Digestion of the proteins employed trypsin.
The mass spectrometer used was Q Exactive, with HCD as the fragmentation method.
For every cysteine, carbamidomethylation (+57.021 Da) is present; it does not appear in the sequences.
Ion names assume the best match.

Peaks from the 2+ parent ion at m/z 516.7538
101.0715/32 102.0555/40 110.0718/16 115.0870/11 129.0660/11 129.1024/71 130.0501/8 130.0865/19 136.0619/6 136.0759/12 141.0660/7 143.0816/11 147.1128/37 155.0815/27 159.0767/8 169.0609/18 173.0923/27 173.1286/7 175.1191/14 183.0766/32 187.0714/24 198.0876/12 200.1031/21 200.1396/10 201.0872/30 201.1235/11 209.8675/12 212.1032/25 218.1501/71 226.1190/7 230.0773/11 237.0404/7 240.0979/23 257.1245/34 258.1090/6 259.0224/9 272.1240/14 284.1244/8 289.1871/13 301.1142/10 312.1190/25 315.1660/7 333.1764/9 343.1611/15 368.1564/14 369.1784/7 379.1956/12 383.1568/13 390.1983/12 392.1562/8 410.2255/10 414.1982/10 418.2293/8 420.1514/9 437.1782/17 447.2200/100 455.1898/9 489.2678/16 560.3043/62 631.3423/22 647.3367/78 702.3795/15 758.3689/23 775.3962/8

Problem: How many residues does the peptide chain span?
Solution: A total of 11 residues.

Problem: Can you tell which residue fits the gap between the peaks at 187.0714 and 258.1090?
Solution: The difference is 71.0376, which corresponds to alanine (A), residue mass 71.0371.

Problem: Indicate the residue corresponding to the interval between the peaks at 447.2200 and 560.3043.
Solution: The distance between the peaks is 113.0843, which fits the residue mass of leucine or isoleucine (L/I), 113.0841.

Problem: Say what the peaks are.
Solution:
imm. Q	101.0715
a(1)	102.0555
internal GA	129.0660
y(1)-H2O	129.1024
y(1)-NH3	130.0865
y(1)	147.1128
a(2)	159.0767
b(2)-H2O	169.0609
b(2)	187.0714
internal AQ	200.1031
y(2)-H2O	200.1396
y(2)-NH3	201.1235
y(2)	218.1501
internal GGD	230.0773
b(3)-H2O	240.0979
internal GAQ	257.1245
b(3)	258.1090
internal GGDA	301.1142
y(3)-H2O	315.1660
y(3)	333.1764
internal IGGD	343.1611
b(4)-H2O	368.1564
y(8)-H2O^2	379.1956
y(4)	390.1983
y(5)	447.2200
b(5)-H2O	455.1898
y(6)	560.3043
y(7)	647.3367
y(8)-NH3	758.3689
y(8)	775.3962

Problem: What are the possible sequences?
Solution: EGAQSIGGDAK (prob. 99%)

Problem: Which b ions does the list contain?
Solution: b2 and b3.

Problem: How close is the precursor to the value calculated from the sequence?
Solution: Using the theoretical m/z of 516.7515, one obtains an error of +4.5 ppm.

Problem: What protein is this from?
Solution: NAC-A/B domain-containing protein (A0A1I8H889), residues 226 to 236 (shared; other genes: 2).